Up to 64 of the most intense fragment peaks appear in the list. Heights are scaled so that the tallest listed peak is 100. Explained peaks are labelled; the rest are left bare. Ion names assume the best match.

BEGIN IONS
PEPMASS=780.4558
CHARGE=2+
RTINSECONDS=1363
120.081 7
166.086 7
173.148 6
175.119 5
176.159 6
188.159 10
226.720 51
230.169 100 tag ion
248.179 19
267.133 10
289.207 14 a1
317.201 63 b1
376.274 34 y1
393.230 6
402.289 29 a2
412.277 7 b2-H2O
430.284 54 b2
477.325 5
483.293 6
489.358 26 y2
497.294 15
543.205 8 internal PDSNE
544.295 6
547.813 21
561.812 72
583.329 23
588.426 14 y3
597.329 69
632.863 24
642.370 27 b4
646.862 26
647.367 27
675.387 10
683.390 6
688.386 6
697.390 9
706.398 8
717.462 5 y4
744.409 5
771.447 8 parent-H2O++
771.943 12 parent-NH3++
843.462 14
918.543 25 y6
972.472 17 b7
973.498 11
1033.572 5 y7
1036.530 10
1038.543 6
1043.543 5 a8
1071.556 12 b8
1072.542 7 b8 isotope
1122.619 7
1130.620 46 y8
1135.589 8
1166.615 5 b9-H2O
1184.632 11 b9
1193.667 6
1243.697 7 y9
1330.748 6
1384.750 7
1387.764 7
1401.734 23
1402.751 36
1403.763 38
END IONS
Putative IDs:
- [TMT6plex]-SLPDSNEVLK[TMT6plex], probability 0.99
Modifications: a TMT 6/10/11-plex tag on the N-terminus and a TMT 6/10/11-plex tag on K10
Precursor error: -0.1 ppm
Bond coverage: 8 of 9
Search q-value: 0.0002
Precursor neutral mass: 1558.897 Da

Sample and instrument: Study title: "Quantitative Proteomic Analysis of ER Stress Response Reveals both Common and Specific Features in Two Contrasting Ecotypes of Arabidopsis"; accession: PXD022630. The origin of the sample is Arabidopsis thaliana. Sample details: material: whole seedlings. The protein sample was treated with trypsin for digestion. The peptide ions were fragmented by HCD; the mass spectrometer was Q Exactive.